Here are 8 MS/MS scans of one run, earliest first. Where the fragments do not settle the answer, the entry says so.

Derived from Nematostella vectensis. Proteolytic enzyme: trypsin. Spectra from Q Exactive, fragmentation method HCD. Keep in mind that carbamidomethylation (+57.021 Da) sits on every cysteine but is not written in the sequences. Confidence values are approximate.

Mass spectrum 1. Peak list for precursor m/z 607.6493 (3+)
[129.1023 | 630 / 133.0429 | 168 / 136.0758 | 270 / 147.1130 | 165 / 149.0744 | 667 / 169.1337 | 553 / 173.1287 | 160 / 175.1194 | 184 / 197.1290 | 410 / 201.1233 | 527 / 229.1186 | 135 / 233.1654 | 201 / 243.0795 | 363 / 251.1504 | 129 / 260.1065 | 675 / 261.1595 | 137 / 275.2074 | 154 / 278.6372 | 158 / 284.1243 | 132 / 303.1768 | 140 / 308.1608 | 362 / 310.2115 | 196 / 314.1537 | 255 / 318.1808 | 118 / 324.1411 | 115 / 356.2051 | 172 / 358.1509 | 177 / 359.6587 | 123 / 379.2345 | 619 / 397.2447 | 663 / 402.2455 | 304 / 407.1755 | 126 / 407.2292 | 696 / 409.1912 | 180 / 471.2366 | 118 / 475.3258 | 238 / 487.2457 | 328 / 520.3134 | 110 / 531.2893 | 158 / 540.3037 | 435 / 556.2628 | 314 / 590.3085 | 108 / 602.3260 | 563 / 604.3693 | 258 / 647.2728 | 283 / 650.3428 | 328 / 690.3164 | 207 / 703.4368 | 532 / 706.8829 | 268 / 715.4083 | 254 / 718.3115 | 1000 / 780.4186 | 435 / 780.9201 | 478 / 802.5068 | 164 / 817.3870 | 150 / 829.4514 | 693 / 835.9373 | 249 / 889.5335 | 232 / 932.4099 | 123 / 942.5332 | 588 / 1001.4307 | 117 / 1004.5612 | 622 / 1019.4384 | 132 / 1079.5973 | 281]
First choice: (carb)-RGVMCAVDSVVESLKK [favoured]
Fragment assignments:
mz,ion
147.11,y1 +K
275.21,y2 +K
475.33,y4 +SL
604.37,y5 +E
703.44,y6 +V
802.51,y7 +V
889.53,y8 +S
1004.56,y9 +D
356.21,b3 +(carb)-RGV
487.25,b4 +M
647.27,b5 +C
324.14,b5++
718.31,b6 +A
359.66,b6++
817.39,b7 +V
409.19,b7++
932.41,b8 +D
1019.44,b9 +S
129.10,y1-H2O
1001.43,b9-H2O
690.32,a6
133.04,immonium C(cam)

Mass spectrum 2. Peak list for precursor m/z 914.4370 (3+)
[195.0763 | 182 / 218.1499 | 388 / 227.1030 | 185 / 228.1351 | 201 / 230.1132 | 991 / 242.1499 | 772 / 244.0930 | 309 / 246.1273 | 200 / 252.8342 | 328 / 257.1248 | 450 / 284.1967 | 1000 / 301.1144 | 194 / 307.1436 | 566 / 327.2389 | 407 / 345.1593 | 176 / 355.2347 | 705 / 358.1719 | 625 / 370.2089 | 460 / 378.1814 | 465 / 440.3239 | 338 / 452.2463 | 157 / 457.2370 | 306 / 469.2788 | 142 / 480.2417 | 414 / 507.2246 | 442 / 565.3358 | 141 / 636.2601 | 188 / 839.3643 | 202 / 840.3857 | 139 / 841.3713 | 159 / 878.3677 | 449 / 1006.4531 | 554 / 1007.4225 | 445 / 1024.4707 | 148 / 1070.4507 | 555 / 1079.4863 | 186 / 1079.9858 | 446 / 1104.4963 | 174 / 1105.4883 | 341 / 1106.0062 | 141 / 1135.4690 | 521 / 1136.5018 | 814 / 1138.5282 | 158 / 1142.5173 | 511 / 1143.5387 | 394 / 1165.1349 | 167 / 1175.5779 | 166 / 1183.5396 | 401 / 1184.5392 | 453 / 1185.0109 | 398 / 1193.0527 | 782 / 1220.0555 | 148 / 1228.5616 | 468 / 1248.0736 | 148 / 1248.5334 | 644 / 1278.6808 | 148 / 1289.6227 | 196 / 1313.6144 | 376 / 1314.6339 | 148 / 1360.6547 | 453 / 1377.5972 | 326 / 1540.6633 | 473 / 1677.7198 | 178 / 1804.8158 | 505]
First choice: TQQVWVGHPYFDVIDNTMEFDAK as its M+1 isotope [probable]
PTMs: none
Bonds covered: 9 of 22
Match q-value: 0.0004
Fragment assignments:
mz,ion
218.15,y2 +AK
480.24,y4 +FD
841.37,y7 +TME
1070.45,y9 +DN
1183.54,y10 +I
1804.82,y15
1142.52,y19++
230.11,b2 +TQ
358.17,b3 +Q
457.24,b4 +V
1184.54,y10 iso1

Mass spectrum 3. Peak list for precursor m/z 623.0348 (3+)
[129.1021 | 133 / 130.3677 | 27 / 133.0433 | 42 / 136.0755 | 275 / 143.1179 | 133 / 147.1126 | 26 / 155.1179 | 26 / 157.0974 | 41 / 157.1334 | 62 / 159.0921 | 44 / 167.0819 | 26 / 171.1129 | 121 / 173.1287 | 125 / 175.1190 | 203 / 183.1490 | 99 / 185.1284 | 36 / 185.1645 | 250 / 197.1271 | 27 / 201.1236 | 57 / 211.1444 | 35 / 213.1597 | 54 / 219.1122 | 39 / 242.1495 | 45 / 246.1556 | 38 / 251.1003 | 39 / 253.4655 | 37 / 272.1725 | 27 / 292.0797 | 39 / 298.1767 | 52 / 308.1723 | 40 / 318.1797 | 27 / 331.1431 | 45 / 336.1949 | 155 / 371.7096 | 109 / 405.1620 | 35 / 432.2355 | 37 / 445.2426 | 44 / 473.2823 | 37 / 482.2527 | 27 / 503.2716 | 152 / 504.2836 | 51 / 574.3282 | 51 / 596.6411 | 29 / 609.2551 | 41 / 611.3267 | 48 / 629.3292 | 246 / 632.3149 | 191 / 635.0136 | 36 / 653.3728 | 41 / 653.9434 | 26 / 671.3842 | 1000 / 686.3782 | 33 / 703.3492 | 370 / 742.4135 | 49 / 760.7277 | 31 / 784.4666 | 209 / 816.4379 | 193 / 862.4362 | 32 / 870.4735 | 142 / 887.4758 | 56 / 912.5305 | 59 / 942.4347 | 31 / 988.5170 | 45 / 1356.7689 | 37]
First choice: LVPISPSFLQLPTQAVR as its M+1 isotope [secure]
PTMs: none
Bonds covered: 8 of 16
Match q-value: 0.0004
Fragment assignments:
mz,ion
175.12,y1 +R
473.28,y4 +QAV
574.33,y5 +T
671.38,y6 +P
336.19,y6++
784.47,y7 +L
912.53,y8 +Q
1356.77,y12
213.16,b2 +LV
653.37,y6-H2O
185.16,a2
298.18,PIS internal
445.24,PSFL internal
629.33,PISPSF internal

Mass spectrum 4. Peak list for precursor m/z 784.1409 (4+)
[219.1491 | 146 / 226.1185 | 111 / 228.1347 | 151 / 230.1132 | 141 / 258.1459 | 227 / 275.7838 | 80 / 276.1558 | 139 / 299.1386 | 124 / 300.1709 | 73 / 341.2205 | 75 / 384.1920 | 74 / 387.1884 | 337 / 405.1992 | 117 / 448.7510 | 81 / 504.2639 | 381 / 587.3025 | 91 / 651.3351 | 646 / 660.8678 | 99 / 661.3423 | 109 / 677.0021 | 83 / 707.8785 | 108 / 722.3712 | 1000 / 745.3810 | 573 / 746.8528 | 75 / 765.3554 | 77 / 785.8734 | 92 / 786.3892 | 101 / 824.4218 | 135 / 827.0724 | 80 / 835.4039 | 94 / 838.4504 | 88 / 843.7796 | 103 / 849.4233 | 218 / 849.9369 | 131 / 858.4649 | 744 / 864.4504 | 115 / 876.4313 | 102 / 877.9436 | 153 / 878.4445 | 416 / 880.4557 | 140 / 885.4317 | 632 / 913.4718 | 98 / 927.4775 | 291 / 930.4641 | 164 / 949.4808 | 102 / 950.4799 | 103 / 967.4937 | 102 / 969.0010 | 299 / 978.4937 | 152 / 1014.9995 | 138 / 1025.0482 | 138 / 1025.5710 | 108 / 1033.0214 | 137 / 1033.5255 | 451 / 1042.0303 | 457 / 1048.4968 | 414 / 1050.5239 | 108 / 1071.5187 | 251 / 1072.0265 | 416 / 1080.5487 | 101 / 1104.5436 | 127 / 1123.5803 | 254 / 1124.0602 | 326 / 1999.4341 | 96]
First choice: KPYEINLMDELTLHGVTQYYAFVEEK as its M+3 isotope [secure]
PTMs: none
Bonds covered: 16 of 25
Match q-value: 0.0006
Fragment assignments:
mz,ion
276.16,y2 +EK
405.20,y3 +E
504.26,y4 +V
651.34,y5 +F
722.37,y6 +A
885.43,y7 +Y
1048.50,y8 +Y
785.87,y13++
949.48,y16++ +LTL
1071.52,y18++ +DE
745.38,b6
858.46,b7 +L
1104.54,b9 +MD
849.42,b14++
877.94,b15++ +G
927.48,b16++ +V
1042.03,b18++ +TQ
1123.58,b19++ +Y
876.43,b22+++ +YAF
258.15,y2-H2O
387.19,y3-H2O
969.00,b17-H2O++
1033.02,b18-H2O++
1033.53,b18-NH3++
228.13,IN internal
230.11,TQ internal
341.22,INL internal
878.44,b15++ iso1
1072.03,y18++ iso1

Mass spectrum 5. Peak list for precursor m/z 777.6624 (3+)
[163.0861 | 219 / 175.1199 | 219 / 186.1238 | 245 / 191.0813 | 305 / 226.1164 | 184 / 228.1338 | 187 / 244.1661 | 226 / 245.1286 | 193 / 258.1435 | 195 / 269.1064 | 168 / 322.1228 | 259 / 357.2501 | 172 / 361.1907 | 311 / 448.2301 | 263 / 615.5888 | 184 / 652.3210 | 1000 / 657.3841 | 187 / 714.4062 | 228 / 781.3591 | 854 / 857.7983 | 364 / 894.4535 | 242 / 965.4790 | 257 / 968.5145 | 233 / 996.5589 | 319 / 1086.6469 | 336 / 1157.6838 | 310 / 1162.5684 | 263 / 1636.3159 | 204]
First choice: DSCDDWLGGETEALEGFSWR as its M+1 isotope [probable]
PTMs: only the fixed ones
Bonds covered: 6 of 19
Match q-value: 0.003
Fragment assignments:
mz,ion
175.12,y1 +R
448.23,y3 +SW
652.32,y5 +GF
781.36,y6 +E
894.45,y7 +L
965.48,y8 +A
228.13,LGG internal

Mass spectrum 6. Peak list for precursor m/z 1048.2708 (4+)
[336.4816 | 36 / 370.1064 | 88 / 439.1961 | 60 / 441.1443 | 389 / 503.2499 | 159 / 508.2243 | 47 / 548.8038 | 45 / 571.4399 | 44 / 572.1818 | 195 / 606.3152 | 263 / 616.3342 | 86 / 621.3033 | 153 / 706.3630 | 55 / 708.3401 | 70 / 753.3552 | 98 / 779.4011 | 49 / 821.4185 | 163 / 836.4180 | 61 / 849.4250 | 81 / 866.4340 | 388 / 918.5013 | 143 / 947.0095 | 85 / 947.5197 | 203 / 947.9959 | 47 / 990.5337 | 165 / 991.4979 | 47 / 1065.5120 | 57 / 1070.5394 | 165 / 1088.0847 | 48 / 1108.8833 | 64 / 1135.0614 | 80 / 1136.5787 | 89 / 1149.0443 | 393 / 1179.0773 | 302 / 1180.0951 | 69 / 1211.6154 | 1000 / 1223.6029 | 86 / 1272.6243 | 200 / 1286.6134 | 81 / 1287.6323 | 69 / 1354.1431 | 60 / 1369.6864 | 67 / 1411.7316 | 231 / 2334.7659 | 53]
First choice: YFQSINIPLYELYGMSECSGPLTISIPGHVLSGSCGIK as its M+2 isotope [probable]
PTMs: only the fixed ones
Bonds covered: 15 of 37
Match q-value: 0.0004
Fragment assignments:
mz,ion
621.30,y6
708.34,y7 +S
821.42,y8 +L
1211.62,y12
606.32,y12++
1411.73,y14 +SI
706.36,y14++
918.50,y18++
947.01,y19++ +G
990.53,y20++ +S
1070.54,y21++ +C
1135.06,y22++ +E
1272.62,y25++ +GMS
1354.14,y26++ +Y
439.20,b3 +YFQ
753.36,b6 +SIN
866.43,b7 +I
508.22,b4-H2O
849.43,b7-NH3
503.25,PLYE internal
616.33,PLYEL internal
947.52,y19++ iso1

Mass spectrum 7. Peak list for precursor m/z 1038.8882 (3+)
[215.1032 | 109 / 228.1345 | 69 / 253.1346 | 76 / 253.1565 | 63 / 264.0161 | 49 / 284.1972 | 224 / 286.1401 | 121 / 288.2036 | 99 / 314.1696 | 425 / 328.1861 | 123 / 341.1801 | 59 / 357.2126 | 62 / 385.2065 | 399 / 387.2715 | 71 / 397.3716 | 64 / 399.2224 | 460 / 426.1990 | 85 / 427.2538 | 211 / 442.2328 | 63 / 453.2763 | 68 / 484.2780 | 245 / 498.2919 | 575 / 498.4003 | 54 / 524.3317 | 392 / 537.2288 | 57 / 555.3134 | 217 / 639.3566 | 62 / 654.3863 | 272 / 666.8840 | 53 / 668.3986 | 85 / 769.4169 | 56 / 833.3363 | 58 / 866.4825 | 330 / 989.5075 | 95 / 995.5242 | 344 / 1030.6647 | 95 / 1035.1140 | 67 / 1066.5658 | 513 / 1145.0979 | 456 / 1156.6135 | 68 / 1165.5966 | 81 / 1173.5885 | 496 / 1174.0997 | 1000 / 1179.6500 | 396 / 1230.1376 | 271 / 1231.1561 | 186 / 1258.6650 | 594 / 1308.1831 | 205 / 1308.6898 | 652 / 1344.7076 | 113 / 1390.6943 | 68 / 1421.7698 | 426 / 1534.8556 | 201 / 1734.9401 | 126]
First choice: VDVIAVGIGPDVNEAELLEIAEGGLDHVIR as its M+2 isotope [secure]
PTMs: none
Bonds covered: 21 of 29
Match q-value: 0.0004
Fragment assignments:
mz,ion
288.20,y2 +IR
387.27,y3 +V
524.33,y4 +H
639.36,y5 +D
866.48,y8 +GGL
995.52,y9 +E
1066.57,y10 +A
1179.65,y11 +I
1308.69,y12 +E
1421.77,y13 +L
1534.86,y14 +L
1734.94,y16 +AE
989.51,y18++ +NE
1145.10,y21++ +PDV
1173.59,y22++ +G
1230.14,y23++ +I
1258.67,y24++ +G
1308.18,y25++ +V
215.10,b2 +VD
314.17,b3 +V
427.25,b4 +I
498.29,b5 +A
654.39,b7 +VG
228.13,AVG internal
284.20,VIA internal
286.14,GLD internal
328.19,DVI internal
399.22,DVIA internal
426.20,PDVN internal
1174.10,y22++ iso1

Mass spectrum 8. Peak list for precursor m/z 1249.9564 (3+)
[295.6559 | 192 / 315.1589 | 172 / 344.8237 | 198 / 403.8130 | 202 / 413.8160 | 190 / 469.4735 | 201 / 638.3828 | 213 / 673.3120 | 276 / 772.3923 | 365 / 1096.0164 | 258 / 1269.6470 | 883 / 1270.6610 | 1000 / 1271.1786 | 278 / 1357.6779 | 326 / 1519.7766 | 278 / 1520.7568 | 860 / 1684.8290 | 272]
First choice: NVESSGVVPQISLVM(ox)GPCAGGAVYSPAITDFTFMVK as its M+3 isotope [uncertain]
Fragment assignments:
mz,ion
1269.65,y11
1519.78,y13 +YS
673.31,b7
772.39,b8 +V
638.38,PQISLV internal
1270.66,y11 iso1